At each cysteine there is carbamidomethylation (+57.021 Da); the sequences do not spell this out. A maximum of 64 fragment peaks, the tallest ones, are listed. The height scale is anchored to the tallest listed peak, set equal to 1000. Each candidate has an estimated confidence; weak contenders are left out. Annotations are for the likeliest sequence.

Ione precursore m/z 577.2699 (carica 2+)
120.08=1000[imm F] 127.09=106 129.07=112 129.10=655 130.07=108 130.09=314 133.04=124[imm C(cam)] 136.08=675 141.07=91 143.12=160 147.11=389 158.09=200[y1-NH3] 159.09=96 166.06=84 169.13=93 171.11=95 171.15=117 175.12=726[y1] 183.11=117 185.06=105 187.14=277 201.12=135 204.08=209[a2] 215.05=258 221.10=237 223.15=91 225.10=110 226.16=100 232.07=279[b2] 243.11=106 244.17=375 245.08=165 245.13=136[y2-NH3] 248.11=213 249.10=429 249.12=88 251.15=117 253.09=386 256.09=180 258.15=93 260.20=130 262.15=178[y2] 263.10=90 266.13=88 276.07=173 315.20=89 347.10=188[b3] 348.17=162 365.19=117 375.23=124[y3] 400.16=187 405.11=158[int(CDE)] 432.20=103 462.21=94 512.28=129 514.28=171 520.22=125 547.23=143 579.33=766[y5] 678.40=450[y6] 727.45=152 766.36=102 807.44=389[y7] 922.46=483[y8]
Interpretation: ACDEVGFISR
Confidence: 99%
Elemental formula: C48H76N14O17S
Calculated monoisotopic mass: 1152.5234 Da
Error: +1.6 ppm
Share of listed intensity explained: 38%
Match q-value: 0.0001
From protein: Bifunctional protein FolD (folD, B4F1G5)
Protein's organism: Proteus mirabilis
Precursor neutral mass: 1152.525 Da
Stretches of unproven order: A1-C2, G6-F7

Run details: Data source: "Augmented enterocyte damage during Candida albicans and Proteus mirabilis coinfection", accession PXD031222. Organisms in this study: Candida albicans and Proteus mirabilis HI4320. Recorded for this sample: strain: HI4320; medium: KBM cell culture medium; treatment: none (unconditioned medium); time: 5 h. Proteolysis: trypsin. The data come from Q Exactive HF.